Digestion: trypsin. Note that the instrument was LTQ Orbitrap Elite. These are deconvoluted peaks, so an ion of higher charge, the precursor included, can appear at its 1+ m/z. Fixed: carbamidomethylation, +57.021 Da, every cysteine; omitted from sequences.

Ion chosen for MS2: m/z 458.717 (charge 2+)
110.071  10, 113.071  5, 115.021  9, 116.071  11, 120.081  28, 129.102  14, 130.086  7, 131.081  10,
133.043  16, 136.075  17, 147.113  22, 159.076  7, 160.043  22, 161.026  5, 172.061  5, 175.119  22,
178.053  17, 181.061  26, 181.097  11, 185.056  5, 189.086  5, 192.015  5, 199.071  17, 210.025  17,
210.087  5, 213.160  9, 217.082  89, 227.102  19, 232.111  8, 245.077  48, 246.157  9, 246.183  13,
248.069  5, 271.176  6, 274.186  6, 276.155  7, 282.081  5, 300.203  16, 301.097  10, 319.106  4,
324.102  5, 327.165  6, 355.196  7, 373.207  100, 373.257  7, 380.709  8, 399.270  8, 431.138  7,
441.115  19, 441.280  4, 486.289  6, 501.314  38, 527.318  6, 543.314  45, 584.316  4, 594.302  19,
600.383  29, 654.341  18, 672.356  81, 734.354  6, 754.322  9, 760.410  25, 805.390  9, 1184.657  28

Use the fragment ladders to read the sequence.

The precursor ion (m/z 458.717, charge 2+) has a neutral mass of 915.419 Da.

y series, C-terminal end first, starting from the mass of water plus a proton (19.018):
y1 147.113: +128.095 = K
y2 276.155: +129.042 = E
y3 373.207: +97.052 = P
y4 486.289: +113.082 = L/I
y5 543.314: +57.025 = G
y6 672.356: +129.042 = E
Gap from the last y ion to MH+: 244.07 = a mass that would fit D + E, or M(+15.99) + P

b series, read from the N-terminus, starting from a proton (1.007):
b2 245.077: +244.070 = a mass that would fit D + E, or M(+15.99) + P
b(n) 431.138: +186.061 = a mass that would fit W, or A + D, or E + G

That gives (244.070 Da)EGLPEK; these steps do not settle the rest. Read L as L or I.

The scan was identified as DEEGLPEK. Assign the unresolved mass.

DE accounts for the 244.070 gap (calc. 244.070).
Calculated mass 915.419 Da; observed 915.419 Da.

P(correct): 0.99
Ion assignments: y1-H2O at 129.102, y1-NH3 at 130.086, y1 at 147.113, a2 at 217.082, internal PE at 227.102, b2 at 245.077, y2 at 276.155, y3-H2O at 355.196, y3 at 373.207, b4 at 431.138, y4 at 486.289, y5 at 543.314, y6-H2O at 654.341, y6 at 672.356